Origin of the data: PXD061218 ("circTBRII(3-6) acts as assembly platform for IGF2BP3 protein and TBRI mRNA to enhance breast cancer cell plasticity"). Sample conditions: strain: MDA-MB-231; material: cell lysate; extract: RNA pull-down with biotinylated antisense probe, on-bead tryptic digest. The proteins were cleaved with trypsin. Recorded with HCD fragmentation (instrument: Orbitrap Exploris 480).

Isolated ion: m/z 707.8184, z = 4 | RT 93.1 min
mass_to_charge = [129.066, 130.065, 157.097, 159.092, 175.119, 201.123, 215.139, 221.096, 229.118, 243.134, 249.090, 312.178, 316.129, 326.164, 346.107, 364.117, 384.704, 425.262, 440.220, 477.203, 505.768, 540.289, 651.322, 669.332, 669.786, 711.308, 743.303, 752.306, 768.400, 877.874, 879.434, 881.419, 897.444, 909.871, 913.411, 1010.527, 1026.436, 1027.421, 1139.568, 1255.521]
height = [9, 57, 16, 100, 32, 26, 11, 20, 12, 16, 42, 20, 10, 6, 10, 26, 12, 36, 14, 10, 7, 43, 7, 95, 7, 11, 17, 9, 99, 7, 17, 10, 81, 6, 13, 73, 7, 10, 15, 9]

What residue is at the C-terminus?
Arginine (R)

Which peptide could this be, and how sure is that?
M[+15.9949]TDLSDNPIHESM[+15.9949]WELEVEDLHR
Posterior probability: 0.99

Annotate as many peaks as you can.
y1 175.12
y2 312.18
y3 425.26
y4 540.29
y5 669.33
y6 768.40
y6^2 384.70
y7 897.44
y8 1010.53
y8^2 505.77
y9 1139.57
y14^2 913.41
b2 249.09
b3 364.12
b4 477.20
b13^2 752.31
b15^2 909.87
y5-H2O 651.32
y5-H2O^2 326.16
y7-H2O 879.43
y7-H2O^2 440.22
y14-CH4SO^2 881.42
b3-H2O 346.11
b12-H2O^2 669.79
b13-H2O^2 743.30
a2 221.10
int LS 201.12
int EL-CO 215.14
int DL 229.12
int EL 243.13
int WE 316.13
imm. W 159.09

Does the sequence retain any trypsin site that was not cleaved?
None were missed.